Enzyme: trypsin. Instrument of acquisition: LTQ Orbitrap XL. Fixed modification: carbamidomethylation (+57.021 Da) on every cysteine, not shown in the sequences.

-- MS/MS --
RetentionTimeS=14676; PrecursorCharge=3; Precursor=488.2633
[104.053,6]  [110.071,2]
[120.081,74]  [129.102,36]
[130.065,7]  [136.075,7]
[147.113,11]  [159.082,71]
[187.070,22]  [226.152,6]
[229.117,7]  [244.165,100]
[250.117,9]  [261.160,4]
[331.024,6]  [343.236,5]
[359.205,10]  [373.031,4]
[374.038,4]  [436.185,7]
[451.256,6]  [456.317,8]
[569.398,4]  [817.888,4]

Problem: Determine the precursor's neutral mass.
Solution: 1461.768 Da = 3 × (m/z − 1.00728).

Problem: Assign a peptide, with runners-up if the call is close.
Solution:
#1 DANYPWFILVPK, probability 0.99

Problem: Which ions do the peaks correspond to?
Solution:
y1 147.113
y2 244.165
y3 343.236
y4 456.317
y5 569.398
b2 187.070
y1-H2O 129.102
y2-H2O 226.152
FI internal 261.160
F immonium 120.081
Y immonium 136.075

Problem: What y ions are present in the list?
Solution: y1, y2, y3, y4 and y5.

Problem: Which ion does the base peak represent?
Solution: The peak at m/z 244.165 is assigned to y2, which represents the last 2 residues (PK), charge 1+.

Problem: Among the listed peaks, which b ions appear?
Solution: b2.